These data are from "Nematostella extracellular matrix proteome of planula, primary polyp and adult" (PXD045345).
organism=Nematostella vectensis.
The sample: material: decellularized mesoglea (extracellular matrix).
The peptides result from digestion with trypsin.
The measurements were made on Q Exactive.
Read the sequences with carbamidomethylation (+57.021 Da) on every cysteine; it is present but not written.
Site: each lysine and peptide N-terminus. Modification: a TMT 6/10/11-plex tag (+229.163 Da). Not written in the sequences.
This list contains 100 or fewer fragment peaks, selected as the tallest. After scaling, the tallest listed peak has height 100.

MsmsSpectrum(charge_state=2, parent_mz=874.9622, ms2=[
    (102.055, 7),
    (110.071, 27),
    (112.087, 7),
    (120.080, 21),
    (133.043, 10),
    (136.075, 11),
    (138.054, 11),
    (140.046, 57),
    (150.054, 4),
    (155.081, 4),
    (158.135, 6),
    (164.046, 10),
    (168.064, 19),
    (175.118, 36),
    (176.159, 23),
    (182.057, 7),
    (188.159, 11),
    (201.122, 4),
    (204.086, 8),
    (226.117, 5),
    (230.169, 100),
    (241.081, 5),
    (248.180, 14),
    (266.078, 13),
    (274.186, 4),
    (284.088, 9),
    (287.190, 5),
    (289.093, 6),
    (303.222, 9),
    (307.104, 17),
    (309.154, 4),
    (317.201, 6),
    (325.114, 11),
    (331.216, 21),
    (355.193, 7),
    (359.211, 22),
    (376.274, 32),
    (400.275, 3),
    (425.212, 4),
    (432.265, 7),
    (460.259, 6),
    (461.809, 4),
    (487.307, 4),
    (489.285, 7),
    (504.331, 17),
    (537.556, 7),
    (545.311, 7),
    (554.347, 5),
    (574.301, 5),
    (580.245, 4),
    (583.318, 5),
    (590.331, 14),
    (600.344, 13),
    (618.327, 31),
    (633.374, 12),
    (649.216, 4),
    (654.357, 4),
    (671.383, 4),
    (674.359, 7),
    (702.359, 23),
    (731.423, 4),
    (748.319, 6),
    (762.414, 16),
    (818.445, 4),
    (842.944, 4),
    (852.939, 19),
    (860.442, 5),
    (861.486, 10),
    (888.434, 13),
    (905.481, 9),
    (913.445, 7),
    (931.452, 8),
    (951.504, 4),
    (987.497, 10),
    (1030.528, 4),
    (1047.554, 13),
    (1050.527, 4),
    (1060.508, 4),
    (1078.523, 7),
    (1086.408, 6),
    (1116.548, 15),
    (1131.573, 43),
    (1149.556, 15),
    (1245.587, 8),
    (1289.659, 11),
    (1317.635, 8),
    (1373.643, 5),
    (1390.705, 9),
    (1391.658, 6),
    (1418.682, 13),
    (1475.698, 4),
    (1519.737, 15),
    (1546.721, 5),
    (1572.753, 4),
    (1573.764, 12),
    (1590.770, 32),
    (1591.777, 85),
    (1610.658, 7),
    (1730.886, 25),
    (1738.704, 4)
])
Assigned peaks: imm(E) at 102.055, cleaved tag at 230.169, a1 at 331.216, b1 at 359.211, y1 at 376.274, a2 at 432.265, b2 at 460.259, y2-NH3 at 487.307, a3 at 489.285, y2 at 504.331, b4 at 574.301, y3 at 633.374, a5 at 674.359, b5 at 702.359, y4 at 762.414, a6 at 860.442, y5 at 861.486, b6 at 888.434, b7 at 987.497, y6-NH3 at 1030.528, y6 at 1047.554, b8 at 1116.548, b9 at 1245.587, y9 at 1289.659, b10 at 1373.643, y10 at 1390.705
Top hit: ETGGQWVEEQK (prob. 0.99)
Modifications: only the fixed ones
Elemental formula: C71[13C]8H123N17[15N]2O25
Monoisotopic mass: 1747.9147 Da
Explained intensity: 31%
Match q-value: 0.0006
Protein match: Protein SEC13 homolog (NEMVEDRAFT_v1g243846, A7S9W6)
Residues: 196-206
Protein's organism: Nematostella vectensis
Observed mass: 1747.910 Da
Order taken from the database: none